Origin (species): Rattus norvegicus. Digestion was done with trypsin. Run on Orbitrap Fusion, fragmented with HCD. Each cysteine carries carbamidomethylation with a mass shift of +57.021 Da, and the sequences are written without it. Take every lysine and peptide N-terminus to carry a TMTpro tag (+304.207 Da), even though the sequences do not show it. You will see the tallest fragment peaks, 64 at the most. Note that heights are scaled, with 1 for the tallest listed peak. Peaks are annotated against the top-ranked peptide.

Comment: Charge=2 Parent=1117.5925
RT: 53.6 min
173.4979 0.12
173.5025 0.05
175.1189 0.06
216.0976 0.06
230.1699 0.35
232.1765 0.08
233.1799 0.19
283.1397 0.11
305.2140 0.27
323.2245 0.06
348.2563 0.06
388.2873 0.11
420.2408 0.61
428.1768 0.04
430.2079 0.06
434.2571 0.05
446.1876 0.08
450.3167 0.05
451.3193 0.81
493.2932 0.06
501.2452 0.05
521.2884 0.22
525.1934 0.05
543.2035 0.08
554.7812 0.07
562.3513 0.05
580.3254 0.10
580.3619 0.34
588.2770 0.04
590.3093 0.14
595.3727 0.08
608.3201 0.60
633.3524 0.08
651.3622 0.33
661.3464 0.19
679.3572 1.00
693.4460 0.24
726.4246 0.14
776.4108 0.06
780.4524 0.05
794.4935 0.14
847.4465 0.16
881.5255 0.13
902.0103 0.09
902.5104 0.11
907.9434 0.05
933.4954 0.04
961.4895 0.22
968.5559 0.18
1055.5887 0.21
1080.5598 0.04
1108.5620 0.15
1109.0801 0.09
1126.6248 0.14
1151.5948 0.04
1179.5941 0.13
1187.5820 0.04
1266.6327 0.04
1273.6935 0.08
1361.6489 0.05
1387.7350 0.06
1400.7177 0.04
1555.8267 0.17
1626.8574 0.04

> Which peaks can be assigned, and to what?
451.3193 y1 | 580.3619 y2 | 693.4460 y3 | 794.4935 y4 | 881.5255 y5 | 968.5559 y6 | 1055.5887 y7 | 1126.6248 y8 | 1273.6935 y9 | 1387.7350 y10 | 1555.8267 y12 | 1626.8574 y13 | 420.2408 b1 | 521.2884 b2 | 608.3201 b3 | 679.3572 b4 | 776.4108 b5 | 847.4465 b6 | 961.4895 b7 | 1108.5620 b8 | 1179.5941 b9 | 1266.6327 b10 | 562.3513 y2-H2O | 590.3093 b3-H2O | 661.3464 b4-H2O | 493.2932 a2 | 580.3254 a3 | 651.3622 a4 | 933.4954 a7 | 1080.5598 a8 | 1151.5948 a9 | 1109.0801 precursor-NH3(2+) | 283.1397 internal PAN | 430.2079 internal PANF | 501.2452 internal PANFA | 588.2770 internal PANFAS | 305.2140 cleaved tag

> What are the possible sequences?
1) DTSAPANFASSSTLEK | 0.99

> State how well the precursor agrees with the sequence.
The expected m/z is 1117.5934, making the error -0.8 ppm.

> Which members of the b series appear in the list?
b1, b2, b3, b4, b5, b6, b7, b8, b9 and b10.

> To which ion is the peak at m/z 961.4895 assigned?
The peak at m/z 961.4895 is the ion b7, which here means the first 7 residues (DTSAPAN), charge 1+.

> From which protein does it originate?
PRKC apoptosis WT1 regulator protein (Pawr, Q62627), residues 247 to 262.